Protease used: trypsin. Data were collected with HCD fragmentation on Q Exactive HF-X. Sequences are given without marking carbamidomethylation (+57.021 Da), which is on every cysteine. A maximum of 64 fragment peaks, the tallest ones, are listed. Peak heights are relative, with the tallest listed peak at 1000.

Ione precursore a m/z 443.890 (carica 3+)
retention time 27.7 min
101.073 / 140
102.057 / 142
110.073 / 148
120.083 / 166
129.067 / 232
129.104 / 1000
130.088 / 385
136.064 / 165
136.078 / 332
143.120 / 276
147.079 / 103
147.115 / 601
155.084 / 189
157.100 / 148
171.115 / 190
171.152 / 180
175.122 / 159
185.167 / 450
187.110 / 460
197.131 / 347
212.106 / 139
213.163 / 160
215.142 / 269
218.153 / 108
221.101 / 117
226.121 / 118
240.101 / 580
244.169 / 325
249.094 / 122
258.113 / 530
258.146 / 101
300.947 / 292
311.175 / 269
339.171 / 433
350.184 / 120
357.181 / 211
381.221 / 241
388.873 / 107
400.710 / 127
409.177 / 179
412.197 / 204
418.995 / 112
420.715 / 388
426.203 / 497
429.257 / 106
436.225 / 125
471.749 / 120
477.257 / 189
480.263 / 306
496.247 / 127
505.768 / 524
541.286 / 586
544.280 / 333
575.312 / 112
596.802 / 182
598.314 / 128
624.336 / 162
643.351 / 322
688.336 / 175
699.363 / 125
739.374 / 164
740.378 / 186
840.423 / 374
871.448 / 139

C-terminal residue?
Lysine (K)

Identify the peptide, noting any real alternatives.
1. M(+15.99)TAGITDKDYAK (prob. 99%)

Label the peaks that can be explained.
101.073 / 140 [n/a]
102.057 / 142 [n/a]
110.073 / 148 [n/a]
120.083 / 166 [n/a]
129.067 / 232 [n/a]
129.104 / 1000 [y1-H2O]
130.088 / 385 [y1-NH3]
136.064 / 165 [n/a]
136.078 / 332 [immonium Y]
143.120 / 276 [n/a]
147.079 / 103 [n/a]
147.115 / 601 [y1]
155.084 / 189 [n/a]
157.100 / 148 [n/a]
171.115 / 190 [n/a]
171.152 / 180 [n/a]
175.122 / 159 [n/a]
185.167 / 450 [n/a]
187.110 / 460 [n/a]
197.131 / 347 [n/a]
212.106 / 139 [n/a]
213.163 / 160 [n/a]
215.142 / 269 [n/a]
218.153 / 108 [y2]
221.101 / 117 [a2]
226.121 / 118 [n/a]
240.101 / 580 [n/a]
244.169 / 325 [n/a]
249.094 / 122 [b2]
258.113 / 530 [n/a]
258.146 / 101 [n/a]
300.947 / 292 [n/a]
311.175 / 269 [n/a]
339.171 / 433 [n/a]
350.184 / 120 [n/a]
357.181 / 211 [n/a]
381.221 / 241 [y3]
388.873 / 107 [n/a]
400.710 / 127 [n/a]
409.177 / 179 [n/a]
412.197 / 204 [y7-NH3++]
418.995 / 112 [n/a]
420.715 / 388 [y7++]
426.203 / 497 [n/a]
429.257 / 106 [n/a]
436.225 / 125 [n/a]
471.749 / 120 [n/a]
477.257 / 189 [y8++]
480.263 / 306 [n/a]
496.247 / 127 [y4]
505.768 / 524 [y9++]
541.286 / 586 [y10++]
544.280 / 333 [n/a]
575.312 / 112 [n/a]
596.802 / 182 [n/a]
598.314 / 128 [n/a]
624.336 / 162 [n/a]
643.351 / 322 [n/a]
688.336 / 175 [n/a]
699.363 / 125 [n/a]
739.374 / 164 [y6]
740.378 / 186 [n/a]
840.423 / 374 [y7]
871.448 / 139 [n/a]